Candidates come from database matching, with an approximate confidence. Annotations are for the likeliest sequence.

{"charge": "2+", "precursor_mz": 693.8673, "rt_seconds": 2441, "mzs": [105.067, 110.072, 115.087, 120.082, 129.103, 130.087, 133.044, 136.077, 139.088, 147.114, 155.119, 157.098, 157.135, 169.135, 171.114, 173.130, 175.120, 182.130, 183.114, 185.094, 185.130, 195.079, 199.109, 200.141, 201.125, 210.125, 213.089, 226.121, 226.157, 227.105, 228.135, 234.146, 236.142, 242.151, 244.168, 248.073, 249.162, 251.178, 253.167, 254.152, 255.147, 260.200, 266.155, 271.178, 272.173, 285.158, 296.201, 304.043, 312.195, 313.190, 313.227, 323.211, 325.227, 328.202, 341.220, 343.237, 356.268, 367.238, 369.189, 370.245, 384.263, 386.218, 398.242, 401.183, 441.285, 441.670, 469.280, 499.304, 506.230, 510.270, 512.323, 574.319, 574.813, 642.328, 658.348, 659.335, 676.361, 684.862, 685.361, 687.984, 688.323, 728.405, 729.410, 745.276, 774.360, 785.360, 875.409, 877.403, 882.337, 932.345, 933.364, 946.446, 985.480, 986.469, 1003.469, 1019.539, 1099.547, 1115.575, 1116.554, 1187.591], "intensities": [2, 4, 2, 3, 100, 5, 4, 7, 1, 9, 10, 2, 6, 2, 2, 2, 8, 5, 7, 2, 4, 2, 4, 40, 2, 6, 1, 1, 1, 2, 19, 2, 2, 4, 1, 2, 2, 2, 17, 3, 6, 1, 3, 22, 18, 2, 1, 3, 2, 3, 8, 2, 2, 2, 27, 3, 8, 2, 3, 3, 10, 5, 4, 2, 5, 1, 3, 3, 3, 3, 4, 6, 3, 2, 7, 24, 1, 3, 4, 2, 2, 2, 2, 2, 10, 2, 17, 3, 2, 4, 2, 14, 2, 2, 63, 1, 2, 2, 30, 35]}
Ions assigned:
- C(cam) immonium, 133.044
- internal AL-CO, 157.135
- internal LG, 171.114
- y1, 175.120
- b2-H2O, 182.130
- b2-NH3, 183.114
- internal AL, 185.130
- b2, 200.141
- internal LN, 228.135
- internal ALG, 242.151
- b3-H2O, 253.167
- b3-NH3, 254.152
- y2-NH3, 255.147
- b3, 271.178
- y2, 272.173
- internal ALGA, 313.190
- internal KAL, 313.227
- a4, 356.268
- b4-NH3, 367.238
- y3-NH3, 369.189
- internal KALG, 370.245
- b4, 384.263
- y3, 386.218
- b5, 441.285
- y4, 499.304
- b6, 512.323
- y12^2, 658.348
- y5, 659.335
- parent-H2O^2, 684.862
- parent-H2O^2 isotope, 685.361
- b8, 728.405
- y6, 774.360
- y7, 875.409
- y8, 946.446
- y9, 1003.469
- y10, 1116.554
- y11, 1187.591
Call: AKALGATDC[+57.0215]LNPR
Confidence: 99%
Next best: none found
Elemental formula: C57H99N19O19S | Theoretical neutral mass: 1385.7085 Da | Precursor mass error: +8.3 ppm | Bond coverage: 12 of 12 | Source protein: All-trans-retinol dehydrogenase [NAD(+)] ADH4 (ADH4, P08319) | Neutral mass: 1385.720 Da

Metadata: Sample: Homo sapiens. Recorded for this sample: method: Q Exactive, LC-MS/MS. Enzyme used for proteolysis: trypsin. Ion dissociation was performed by HCD.